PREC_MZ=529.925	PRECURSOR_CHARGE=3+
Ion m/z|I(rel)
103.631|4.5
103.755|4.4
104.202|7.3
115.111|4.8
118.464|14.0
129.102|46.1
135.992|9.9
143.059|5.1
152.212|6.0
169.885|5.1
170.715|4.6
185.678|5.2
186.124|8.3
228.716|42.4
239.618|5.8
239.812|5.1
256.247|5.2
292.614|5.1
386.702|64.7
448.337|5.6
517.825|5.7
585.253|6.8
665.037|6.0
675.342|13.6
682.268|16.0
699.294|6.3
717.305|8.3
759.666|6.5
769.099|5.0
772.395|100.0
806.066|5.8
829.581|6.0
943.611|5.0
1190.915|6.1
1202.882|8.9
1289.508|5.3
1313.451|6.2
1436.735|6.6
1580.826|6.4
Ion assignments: y8 (772.395), y8++ (386.702), y1-H2O (129.102), y7 (675.342), b6 (717.305), internal-GK (186.124), b5-H2O (585.253), b6-H2O (699.294)
Candidates, best first:
1. EKESENVPGDGKGNK	60%

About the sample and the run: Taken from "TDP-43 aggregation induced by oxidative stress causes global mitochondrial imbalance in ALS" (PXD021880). Sample: Mus musculus. The digesting enzyme was trypsin. Instrument = Q Exactive HF. These are deconvoluted peaks, so an ion of higher charge, the precursor included, can appear at its 1+ m/z.